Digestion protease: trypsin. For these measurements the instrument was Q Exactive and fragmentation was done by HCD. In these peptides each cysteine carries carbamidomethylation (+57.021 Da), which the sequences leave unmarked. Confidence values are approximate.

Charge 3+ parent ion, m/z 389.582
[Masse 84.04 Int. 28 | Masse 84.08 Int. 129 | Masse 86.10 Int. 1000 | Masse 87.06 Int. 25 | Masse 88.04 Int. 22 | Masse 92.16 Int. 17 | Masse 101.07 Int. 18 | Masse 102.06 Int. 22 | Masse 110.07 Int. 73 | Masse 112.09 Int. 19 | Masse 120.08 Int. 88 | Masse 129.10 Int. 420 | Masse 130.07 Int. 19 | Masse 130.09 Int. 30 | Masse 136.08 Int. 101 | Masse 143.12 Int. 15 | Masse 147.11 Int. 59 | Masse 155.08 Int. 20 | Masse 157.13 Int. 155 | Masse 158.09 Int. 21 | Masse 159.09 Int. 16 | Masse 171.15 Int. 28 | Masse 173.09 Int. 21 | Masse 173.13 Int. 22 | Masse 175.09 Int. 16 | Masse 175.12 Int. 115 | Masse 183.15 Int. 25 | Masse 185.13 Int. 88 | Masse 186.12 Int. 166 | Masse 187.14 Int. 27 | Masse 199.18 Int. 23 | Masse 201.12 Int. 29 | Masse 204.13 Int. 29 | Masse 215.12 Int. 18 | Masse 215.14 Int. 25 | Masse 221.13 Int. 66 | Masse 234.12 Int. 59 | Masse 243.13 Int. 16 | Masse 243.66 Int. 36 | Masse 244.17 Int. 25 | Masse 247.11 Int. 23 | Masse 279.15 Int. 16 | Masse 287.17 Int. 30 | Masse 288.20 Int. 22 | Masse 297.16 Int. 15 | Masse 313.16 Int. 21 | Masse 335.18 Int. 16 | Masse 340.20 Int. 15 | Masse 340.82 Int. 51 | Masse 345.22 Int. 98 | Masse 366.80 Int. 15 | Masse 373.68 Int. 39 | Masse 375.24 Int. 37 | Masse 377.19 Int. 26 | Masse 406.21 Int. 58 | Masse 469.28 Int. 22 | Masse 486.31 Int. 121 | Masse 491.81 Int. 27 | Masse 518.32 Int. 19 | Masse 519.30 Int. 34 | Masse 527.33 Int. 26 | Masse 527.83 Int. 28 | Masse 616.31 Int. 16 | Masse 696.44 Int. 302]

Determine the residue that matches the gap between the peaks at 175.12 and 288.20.
The gap amounts to 113.08; the matching residue is leucine or isoleucine (L/I) at residue mass 113.08.

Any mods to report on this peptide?
Nope.

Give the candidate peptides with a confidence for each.
#1 IATGKPIPTIR (secure, 99%)

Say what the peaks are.
imm. K-NH3 = 84.08, imm. L/I = 86.10, imm. R-NH3 = 112.09, internal-AT-H2O = 155.08, a2 = 157.13, y1-NH3 = 158.09, internal-AT = 173.09, y1 = 175.12, b2 = 185.13, y3-H2O²⁺ = 186.12, internal-TI-CO = 187.14, internal-TI = 215.14, y4²⁺ = 243.66, internal-TGK = 287.17, y2 = 288.20, y4-NH3 = 469.28, y4 = 486.31, y9²⁺ = 491.81, y10-H2O²⁺ = 518.32, y10²⁺ = 527.33, y10²⁺+i = 527.83, y6 = 696.44

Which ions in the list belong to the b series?
b2.

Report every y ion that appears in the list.
y1, y2, y4, y6, y9 and y10.

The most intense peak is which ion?
The ion imm. L/I accounts for m/z 86.10: the immonium ion of leucine or isoleucine.

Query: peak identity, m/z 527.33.
m/z 527.33 corresponds to y10²⁺, i.e. the last 10 residues (ATGKPIPTIR), charge 2+.